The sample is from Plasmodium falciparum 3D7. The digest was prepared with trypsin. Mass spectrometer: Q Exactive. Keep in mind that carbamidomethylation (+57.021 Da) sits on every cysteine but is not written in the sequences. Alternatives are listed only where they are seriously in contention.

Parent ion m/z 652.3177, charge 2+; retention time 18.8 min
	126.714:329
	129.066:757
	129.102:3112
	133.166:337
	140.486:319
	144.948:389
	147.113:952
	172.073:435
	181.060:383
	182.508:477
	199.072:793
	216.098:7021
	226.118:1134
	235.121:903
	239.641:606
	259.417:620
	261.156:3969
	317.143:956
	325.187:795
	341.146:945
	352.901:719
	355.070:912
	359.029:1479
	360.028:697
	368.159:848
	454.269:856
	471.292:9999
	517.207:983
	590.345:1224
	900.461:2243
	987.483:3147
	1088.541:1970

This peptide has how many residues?
Number of residues: 11.

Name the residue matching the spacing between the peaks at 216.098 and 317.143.
The peaks are 101.045 apart, matching threonine (T) with residue mass 101.048.

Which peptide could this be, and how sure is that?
{"TNTSYEHPLNK": "99%"}

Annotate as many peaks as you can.
471.29  y4+
216.10  b2+
261.16  y2+
987.48  y8+
129.10  y1-H2O+
900.46  y7+
1088.54  y9+
517.21  internal SYEH
317.14  b3+
147.11  y1+
235.12  internal HP
454.27  y4-NH3+
325.19  internal PLN
199.07  b2-NH3+

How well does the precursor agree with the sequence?
Expected m/z 652.3175; deviation +0.3 ppm.

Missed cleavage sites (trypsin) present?
No site was missed.